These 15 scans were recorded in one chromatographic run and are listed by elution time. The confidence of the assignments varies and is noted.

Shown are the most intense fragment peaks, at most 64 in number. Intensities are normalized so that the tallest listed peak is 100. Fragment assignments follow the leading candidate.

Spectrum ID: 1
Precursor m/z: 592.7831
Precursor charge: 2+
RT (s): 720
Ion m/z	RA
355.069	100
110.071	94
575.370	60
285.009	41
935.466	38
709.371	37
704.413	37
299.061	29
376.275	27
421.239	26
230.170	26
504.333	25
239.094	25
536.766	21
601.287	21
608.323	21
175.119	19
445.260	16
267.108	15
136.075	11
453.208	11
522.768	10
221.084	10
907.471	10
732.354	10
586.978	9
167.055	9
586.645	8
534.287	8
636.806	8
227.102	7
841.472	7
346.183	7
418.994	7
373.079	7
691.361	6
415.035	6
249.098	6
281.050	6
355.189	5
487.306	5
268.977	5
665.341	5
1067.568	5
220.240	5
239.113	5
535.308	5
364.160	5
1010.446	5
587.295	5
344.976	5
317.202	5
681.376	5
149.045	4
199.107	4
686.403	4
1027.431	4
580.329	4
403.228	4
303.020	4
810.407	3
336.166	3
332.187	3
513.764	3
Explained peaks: no assignments
Putative peptide: not identified

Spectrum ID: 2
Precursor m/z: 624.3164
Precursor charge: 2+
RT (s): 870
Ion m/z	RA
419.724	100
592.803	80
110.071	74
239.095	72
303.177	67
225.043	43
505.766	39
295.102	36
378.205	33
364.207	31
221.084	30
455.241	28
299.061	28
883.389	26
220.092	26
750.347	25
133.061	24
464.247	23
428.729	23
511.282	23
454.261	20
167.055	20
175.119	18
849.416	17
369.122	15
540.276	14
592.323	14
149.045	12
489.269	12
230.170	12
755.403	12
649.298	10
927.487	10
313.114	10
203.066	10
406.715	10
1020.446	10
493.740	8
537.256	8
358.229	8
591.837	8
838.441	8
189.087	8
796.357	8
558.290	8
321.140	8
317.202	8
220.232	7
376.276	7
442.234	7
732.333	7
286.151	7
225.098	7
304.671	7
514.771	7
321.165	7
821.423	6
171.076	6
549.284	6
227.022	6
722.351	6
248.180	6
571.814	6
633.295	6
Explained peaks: 419.724 b6-H2O^2 | 110.071 Imm-H | 505.766 b8-H2O^2 | 378.205 b5^2 | 455.241 b7-H2O^2 | 220.092 y2 | 133.061 y1 | 464.247 b7^2 | 428.729 b6^2 | 511.282 b3 | 454.261 b2 | 230.170 intact tag | 755.403 b5 | 927.487 b7 | 203.066 y2-NH3 | 838.441 b6-H2O | 558.290 b9^2 | 321.140 y3 | 317.202 b1 | 514.771 b8^2 | 549.284 b9-H2O^2
Putative peptide: [TMT6plex]-SHGPFTATSN (0.99)
Matched intensity: 40%
Cleavages seen: 8 of 9
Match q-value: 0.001

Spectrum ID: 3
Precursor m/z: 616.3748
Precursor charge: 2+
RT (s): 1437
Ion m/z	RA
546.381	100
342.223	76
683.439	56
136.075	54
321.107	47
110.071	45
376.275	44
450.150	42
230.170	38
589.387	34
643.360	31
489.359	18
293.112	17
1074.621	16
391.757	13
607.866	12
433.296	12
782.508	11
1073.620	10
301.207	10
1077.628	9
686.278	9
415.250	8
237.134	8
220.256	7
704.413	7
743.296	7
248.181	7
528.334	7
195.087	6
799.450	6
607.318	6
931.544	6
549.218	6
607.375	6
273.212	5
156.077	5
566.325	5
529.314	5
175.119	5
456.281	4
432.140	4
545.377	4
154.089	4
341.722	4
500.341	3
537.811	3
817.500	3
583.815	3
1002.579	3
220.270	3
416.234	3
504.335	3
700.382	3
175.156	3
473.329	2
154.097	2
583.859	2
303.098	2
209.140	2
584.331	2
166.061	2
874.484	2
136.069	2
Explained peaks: 376.275 y1 | 230.170 intact tag | 589.387 y4 | 643.360 b4 | 607.866 precursor-NH3^2 | 433.296 y2 | 301.207 b1 | 415.250 b2 | 704.413 y5 | 528.334 b3 | 799.450 b6 | 931.544 y7 | 273.212 a1 | 500.341 a3 | 817.500 y6 | 700.382 b5
Putative peptide: [TMT6plex]-ANLN[Deamidated]GVGK[TMT6plex] (0.99)
Matched intensity: 26%
Cleavages seen: 7 of 7
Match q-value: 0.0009

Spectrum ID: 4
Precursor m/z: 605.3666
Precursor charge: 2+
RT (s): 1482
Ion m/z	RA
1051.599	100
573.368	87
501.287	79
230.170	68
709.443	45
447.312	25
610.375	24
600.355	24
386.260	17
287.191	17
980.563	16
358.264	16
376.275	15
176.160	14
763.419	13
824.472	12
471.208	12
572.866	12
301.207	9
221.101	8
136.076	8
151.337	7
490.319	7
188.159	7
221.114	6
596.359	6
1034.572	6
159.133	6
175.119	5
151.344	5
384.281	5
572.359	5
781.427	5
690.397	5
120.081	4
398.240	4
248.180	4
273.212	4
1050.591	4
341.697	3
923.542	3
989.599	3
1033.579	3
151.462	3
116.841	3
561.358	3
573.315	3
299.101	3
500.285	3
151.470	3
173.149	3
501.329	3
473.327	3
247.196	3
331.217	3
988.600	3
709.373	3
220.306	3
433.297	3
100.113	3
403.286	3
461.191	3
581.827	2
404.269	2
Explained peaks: 501.287 b3 | 230.170 intact tag | 709.443 y4 | 447.312 y2 | 610.375 y3 | 600.355 b4 | 386.260 b2 | 287.191 b1 | 358.264 a2 | 763.419 b5 | 824.472 y5 | 136.076 Imm-Y | 596.359 precursor-H2O^2 | 572.359 a4 | 923.542 y6
Putative peptide: [TMT6plex]-GVDVYK[TMT6plex]A (0.95)
Matched intensity: 46%
Cleavages seen: 5 of 6
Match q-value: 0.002

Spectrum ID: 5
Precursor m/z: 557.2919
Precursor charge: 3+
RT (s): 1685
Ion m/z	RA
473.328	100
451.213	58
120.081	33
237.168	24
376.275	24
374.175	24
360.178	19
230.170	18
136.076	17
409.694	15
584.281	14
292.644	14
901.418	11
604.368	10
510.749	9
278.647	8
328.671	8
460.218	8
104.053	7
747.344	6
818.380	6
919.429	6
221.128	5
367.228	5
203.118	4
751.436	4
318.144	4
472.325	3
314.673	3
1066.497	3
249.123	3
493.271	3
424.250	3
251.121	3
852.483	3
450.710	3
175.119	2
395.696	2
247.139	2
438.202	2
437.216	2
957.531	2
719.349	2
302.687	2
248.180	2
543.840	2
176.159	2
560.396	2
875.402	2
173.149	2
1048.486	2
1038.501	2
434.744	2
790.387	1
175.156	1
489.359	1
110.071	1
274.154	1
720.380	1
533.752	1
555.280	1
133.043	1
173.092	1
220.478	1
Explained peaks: 473.328 y2 | 451.213 b6-H2O^2 | 120.081 Imm-F | 237.168 y2^2 | 376.275 y1 | 374.175 b4^2 | 230.170 intact tag | 136.076 Imm-Y | 409.694 b5^2 | 584.281 b3 | 292.644 b3^2 | 901.418 b6-H2O | 604.368 y3 | 460.218 b6^2 | 104.053 Imm-M | 747.344 b4 | 818.380 b5 | 919.429 b6 | 221.128 int TF-CO | 367.228 b1 | 751.436 y4 | 1066.497 b7 | 249.123 int TF | 424.250 b2 | 852.483 y5 | 719.349 a4 | 302.687 y3^2 | 1048.486 b7-H2O | 1038.501 a7 | 790.387 a5 | 110.071 Imm-H | 533.752 b7^2 | 133.043 Imm-C(cam) | 173.092 int AT
Putative peptide: [TMT6plex]-HGC[Carbamidomethyl]YATFMPK[TMT6plex] (0.99)
Matched intensity: 81%
Cleavages seen: 9 of 9
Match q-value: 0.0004

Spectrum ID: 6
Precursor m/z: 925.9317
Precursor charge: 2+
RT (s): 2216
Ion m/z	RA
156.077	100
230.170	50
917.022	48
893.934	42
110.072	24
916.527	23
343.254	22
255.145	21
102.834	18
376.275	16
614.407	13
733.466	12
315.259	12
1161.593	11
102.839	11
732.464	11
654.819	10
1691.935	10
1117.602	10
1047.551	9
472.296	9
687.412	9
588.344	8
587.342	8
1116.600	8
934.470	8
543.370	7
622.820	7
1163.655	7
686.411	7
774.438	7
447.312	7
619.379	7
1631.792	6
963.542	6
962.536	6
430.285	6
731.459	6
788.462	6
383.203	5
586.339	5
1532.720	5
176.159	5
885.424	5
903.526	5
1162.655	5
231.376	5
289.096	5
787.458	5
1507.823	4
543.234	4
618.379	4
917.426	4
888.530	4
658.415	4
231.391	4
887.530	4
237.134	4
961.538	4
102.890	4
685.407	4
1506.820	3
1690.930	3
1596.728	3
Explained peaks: 156.077 y1 | 230.170 intact tag | 893.934 precursor-CH4SO^2 | 110.072 Imm-H | 343.254 b1 | 255.145 y2 | 614.407 b4 | 315.259 a1 | 1161.593 b8 | 1047.551 b7 | 934.470 b6 | 543.370 b3 | 774.438 b5 | 1631.792 b13-CH4SO | 430.285 b2 | 383.203 y4 | 1532.720 b12-CH4SO | 289.096 int C[Carbamidomethyl]GA | 543.234 y5 | 917.426 precursor-NH3^2 | 237.134 y2-H2O | 1596.728 b12
Putative peptide: [TMT6plex]-ISLAC[Carbamidomethyl]C[Carbamidomethyl]LNM[Oxidation]C[Carbamidomethyl]GAVH (0.99)
Matched intensity: 51%
Cleavages seen: 12 of 13
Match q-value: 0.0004

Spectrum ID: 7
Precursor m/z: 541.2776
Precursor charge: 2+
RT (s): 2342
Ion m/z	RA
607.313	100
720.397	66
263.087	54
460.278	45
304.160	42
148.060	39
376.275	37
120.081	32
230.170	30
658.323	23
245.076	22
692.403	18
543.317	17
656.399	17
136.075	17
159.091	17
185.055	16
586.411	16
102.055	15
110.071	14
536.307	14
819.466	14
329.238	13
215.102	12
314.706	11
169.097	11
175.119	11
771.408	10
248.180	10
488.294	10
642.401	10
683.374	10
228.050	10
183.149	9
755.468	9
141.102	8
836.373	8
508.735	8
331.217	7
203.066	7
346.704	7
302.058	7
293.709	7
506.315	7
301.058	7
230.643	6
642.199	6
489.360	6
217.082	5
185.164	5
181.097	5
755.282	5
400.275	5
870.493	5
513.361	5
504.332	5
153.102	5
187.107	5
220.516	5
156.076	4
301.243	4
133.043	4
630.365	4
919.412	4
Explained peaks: 607.313 b3 | 720.397 b4 | 263.087 y2 | 460.278 b2 | 148.060 y1 | 230.170 intact tag | 245.076 y2-H2O | 692.403 a4 | 543.317 b3-CH4SO | 656.399 b4-CH4SO | 102.055 Imm-E | 819.466 b5 | 329.238 b1 | 755.468 b5-CH4SO | 870.493 b6-CH4SO | 301.243 a1
Putative peptide: [TMT6plex]-VMM[Oxidation]IVDE (0.99)
Matched intensity: 49%
Cleavages seen: 6 of 6
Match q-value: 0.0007

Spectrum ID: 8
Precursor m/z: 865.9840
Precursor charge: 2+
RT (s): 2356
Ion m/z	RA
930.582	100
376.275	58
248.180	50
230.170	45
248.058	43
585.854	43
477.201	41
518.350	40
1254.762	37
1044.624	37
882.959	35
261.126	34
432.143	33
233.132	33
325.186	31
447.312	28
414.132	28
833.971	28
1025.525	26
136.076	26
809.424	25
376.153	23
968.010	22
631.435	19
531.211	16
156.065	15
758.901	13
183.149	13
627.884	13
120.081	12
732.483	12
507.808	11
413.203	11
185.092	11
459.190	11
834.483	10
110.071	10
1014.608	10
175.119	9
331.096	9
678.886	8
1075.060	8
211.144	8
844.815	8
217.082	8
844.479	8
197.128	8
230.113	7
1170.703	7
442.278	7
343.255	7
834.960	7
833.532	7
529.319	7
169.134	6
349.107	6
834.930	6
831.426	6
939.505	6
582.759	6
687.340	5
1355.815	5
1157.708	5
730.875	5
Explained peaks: 930.582 y7 | 376.275 y1 | 230.170 intact tag | 477.201 b4 | 518.350 y3 | 1254.762 y10 | 1044.624 y8 | 261.126 b2 | 233.132 a2 | 325.186 int PIN | 447.312 y2 | 376.153 b3 | 631.435 y4 | 183.149 int PI-CO | 627.884 y10^2 | 732.483 y5 | 413.203 b4-CH4SO | 459.190 b4-H2O | 211.144 int PI | 217.082 int DT | 197.128 b2-CH4SO | 833.532 y6 | 687.340 b6 | 1355.815 y11 | 1157.708 y9
Putative peptide: M[Oxidation]LDTPINPTTLAAK[TMT6plex] (0.99)
Matched intensity: 51%
Cleavages seen: 12 of 13
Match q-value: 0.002

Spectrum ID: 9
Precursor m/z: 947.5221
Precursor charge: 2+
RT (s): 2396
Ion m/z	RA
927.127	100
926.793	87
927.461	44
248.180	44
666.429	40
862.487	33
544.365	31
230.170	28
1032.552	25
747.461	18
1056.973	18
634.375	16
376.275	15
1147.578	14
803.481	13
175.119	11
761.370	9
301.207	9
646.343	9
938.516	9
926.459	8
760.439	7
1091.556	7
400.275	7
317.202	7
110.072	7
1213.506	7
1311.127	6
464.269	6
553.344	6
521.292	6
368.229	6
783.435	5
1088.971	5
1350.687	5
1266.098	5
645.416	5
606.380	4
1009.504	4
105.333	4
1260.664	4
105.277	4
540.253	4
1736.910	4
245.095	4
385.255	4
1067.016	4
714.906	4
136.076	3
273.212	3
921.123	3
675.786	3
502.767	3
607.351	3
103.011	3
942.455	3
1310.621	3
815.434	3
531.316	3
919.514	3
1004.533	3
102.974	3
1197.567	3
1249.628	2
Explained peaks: 862.487 b6 | 544.365 y3 | 230.170 intact tag | 1032.552 y9 | 747.461 b5 | 634.375 b4 | 376.275 y1 | 1147.578 y10 | 803.481 y6 | 938.516 precursor-H2O^2 | 1091.556 b9 | 317.202 b1 | 464.269 b2 | 521.292 b3 | 645.416 y4 | 606.380 a4 | 1260.664 y11 | 919.514 b7 | 1249.628 b11
Putative peptide: [TMT6plex]-SFGLLN[Deamidated]GGDSATPAK[TMT6plex] (0.99)
Matched intensity: 32%
Cleavages seen: 11 of 14
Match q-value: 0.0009

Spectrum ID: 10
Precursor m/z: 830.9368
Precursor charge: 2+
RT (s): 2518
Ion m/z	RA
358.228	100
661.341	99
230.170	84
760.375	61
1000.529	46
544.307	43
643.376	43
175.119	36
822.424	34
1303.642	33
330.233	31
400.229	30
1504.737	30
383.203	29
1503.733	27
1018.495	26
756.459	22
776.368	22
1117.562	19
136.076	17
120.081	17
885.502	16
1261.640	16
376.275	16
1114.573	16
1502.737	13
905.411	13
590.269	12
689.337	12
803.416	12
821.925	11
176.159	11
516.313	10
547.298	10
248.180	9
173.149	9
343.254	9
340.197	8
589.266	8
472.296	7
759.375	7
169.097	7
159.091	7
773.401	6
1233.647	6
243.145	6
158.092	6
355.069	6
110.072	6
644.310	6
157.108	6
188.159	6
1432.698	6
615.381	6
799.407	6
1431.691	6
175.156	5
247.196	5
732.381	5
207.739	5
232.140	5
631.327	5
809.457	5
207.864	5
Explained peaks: 358.228 b1 | 661.341 y6 | 230.170 intact tag | 1000.529 b6 | 544.307 b2 | 643.376 b3 | 175.119 y1 | 822.424 precursor-NH3^2 | 1303.642 y11 | 330.233 a1 | 400.229 y4 | 383.203 y4-NH3 | 1018.495 y9 | 756.459 b4 | 776.368 y7 | 1117.562 y10 | 120.081 Imm-F | 885.502 b5 | 1261.640 b8 | 1114.573 b7 | 905.411 y8 | 821.925 precursor-H2O^2 | 516.313 a2 | 547.298 y5 | 169.097 int PA | 159.091 Imm-W | 1233.647 a8 | 158.092 y1-NH3 | 644.310 y6-NH3 | 157.108 y1-H2O | 615.381 a3 | 232.140 y2
Putative peptide: [TMT6plex]-QWVLEDNFPAGR (0.99)
Matched intensity: 71%
Cleavages seen: 10 of 11
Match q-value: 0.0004

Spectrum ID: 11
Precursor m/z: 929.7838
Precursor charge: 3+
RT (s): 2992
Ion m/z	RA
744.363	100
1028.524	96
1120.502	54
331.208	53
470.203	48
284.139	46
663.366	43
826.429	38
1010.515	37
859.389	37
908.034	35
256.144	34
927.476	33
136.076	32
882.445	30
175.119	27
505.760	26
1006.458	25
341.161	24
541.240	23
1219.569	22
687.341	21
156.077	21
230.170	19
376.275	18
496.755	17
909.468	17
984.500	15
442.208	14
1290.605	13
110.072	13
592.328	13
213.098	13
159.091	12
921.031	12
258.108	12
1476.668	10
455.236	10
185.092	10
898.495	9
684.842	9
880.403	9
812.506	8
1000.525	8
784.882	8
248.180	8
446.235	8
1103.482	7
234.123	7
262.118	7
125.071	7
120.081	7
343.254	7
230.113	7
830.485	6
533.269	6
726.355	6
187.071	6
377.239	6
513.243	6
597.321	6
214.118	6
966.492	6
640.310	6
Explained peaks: 744.363 y8 | 1028.524 b7 | 1120.502 y11 | 331.208 y3 | 470.203 int PWGE | 284.139 int PW | 663.366 b4 | 826.429 b5 | 1010.515 b7-H2O | 859.389 y9 | 256.144 int PW-CO | 927.476 b6 | 136.076 Imm-Y | 175.119 y1 | 1006.458 y10 | 341.161 int PWG | 541.240 int PWGEA | 1219.569 y12 | 687.341 y7 | 230.170 intact tag | 909.468 b6-H2O | 442.208 int TPWG | 1290.605 y13 | 592.328 b3 | 159.091 Imm-W | 258.108 int GEA | 1476.668 y15 | 880.403 y17^2 | 1000.525 a7 | 446.235 y4 | 1103.482 y11-NH3 | 234.123 int NF-CO | 262.118 int NF | 120.081 Imm-F | 533.269 y5 | 726.355 y8-H2O | 187.071 int GE | 377.239 b1 | 214.118 int VN | 640.310 int PWGEAV
Putative peptide: [TMT6plex]-FTNAYTTPWGEAVNFDGPGSDGVR (0.99)
Matched intensity: 76%
Cleavages seen: 18 of 23
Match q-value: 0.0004

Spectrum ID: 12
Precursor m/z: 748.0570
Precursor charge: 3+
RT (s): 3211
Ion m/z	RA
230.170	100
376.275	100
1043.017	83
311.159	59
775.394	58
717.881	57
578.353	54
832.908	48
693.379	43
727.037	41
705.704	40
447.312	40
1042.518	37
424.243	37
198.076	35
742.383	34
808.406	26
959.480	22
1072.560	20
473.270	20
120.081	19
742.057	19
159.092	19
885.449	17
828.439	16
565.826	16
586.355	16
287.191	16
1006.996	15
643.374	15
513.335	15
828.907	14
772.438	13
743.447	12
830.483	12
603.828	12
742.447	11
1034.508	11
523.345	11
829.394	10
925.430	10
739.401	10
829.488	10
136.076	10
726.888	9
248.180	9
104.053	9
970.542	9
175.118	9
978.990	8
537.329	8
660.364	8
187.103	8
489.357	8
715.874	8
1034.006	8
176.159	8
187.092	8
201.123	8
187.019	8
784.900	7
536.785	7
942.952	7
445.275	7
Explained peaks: 230.170 intact tag | 376.275 y1 | 578.353 y3 | 693.379 y4 | 447.312 y2 | 742.383 precursor-NH3^3 | 808.406 y5 | 473.270 b2 | 742.057 precursor-H2O^3 | 159.092 Imm-W | 885.449 y14^2 | 586.355 b3 | 287.191 b1 | 643.374 b4 | 828.907 y13^2 | 742.447 b5 | 104.053 Imm-M | 445.275 a2
Putative peptide: [TMT6plex]-GWLGVSIQNLDDDMAK[TMT6plex] + a sodium ion in place of a proton (+21.982 Da) (site open) (0.90)

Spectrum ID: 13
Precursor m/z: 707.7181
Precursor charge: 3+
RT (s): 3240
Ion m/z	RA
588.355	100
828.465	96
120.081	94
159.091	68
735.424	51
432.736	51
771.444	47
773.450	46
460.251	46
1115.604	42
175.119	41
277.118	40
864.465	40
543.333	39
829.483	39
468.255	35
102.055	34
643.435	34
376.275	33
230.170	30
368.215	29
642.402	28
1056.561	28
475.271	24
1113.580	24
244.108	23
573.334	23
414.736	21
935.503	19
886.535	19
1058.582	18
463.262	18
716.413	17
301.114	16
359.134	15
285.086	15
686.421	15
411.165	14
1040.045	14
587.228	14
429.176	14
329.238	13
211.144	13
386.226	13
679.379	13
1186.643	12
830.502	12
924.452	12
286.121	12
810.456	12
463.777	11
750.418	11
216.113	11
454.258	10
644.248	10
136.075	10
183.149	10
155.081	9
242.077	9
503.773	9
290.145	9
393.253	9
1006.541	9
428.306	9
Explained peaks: 588.355 b4 | 120.081 Imm-F | 735.424 b5 | 773.450 y7 | 460.251 y4 | 1115.604 y11 | 175.119 y1 | 864.465 b6 | 102.055 Imm-E | 230.170 intact tag | 475.271 b3 | 573.334 y5 | 935.503 b7 | 886.535 y8 | 1058.582 y10 | 301.114 int AGGD | 686.421 y6 | 386.226 b2-H2O | 1186.643 y12 | 290.145 y2 | 1006.541 b8
Putative peptide: [TMT6plex]-SSAIFEAAGGDISLLGIDR (0.99)
Matched intensity: 42%
Cleavages seen: 14 of 18
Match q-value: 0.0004

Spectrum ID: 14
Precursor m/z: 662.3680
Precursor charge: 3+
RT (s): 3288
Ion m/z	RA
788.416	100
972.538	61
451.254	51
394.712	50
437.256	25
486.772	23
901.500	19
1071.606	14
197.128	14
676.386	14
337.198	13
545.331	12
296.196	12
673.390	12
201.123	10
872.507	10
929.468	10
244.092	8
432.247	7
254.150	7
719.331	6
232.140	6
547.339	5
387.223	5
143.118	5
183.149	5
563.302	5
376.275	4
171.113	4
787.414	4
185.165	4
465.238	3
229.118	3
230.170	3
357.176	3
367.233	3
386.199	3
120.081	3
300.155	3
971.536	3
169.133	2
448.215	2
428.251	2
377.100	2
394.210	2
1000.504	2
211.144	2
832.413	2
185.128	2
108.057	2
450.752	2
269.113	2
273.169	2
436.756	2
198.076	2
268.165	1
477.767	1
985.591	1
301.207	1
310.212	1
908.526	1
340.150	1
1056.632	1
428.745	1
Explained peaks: 676.386 b4 | 872.507 b6 | 929.468 y9 | 719.331 y7 | 232.140 y2 | 563.302 b3 | 465.238 y9^2 | 230.170 intact tag | 120.081 Imm-F | 448.215 y4 | 1000.504 y10 | 832.413 y8 | 985.591 b7 | 1056.632 b8
Putative peptide: [TMT6plex]-EGFIPVIAPIGVDTN[Deamidated]GR (0.85)
Matched intensity: 12%
Cleavages seen: 9 of 16
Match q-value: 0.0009

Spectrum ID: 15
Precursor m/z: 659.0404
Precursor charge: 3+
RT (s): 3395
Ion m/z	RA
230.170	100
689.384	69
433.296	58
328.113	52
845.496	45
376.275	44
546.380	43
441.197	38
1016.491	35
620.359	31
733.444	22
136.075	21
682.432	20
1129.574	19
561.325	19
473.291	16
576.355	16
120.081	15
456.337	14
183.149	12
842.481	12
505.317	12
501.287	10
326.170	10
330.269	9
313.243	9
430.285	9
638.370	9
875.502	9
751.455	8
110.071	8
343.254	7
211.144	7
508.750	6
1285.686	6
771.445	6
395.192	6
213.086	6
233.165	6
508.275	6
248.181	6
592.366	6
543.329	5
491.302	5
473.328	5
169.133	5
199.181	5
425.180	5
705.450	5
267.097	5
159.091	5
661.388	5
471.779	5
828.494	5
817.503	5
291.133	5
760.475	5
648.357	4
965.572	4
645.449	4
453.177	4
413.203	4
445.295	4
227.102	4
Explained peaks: no assignments
Putative peptide: no confident match

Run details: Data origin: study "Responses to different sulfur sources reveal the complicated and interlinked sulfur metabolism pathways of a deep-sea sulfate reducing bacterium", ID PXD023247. Sampled organism(s): Oceanidesulfovibrio marinus. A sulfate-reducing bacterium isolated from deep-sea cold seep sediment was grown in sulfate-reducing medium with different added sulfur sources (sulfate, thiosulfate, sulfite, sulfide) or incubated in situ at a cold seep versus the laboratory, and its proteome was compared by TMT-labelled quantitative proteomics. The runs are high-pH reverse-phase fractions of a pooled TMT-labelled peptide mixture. Recorded for this sample: run type: fraction series; strain: CS1; material: cells. Digestion was done with trypsin. Precursors were fragmented using HCD; instrument: Q Exactive Plus.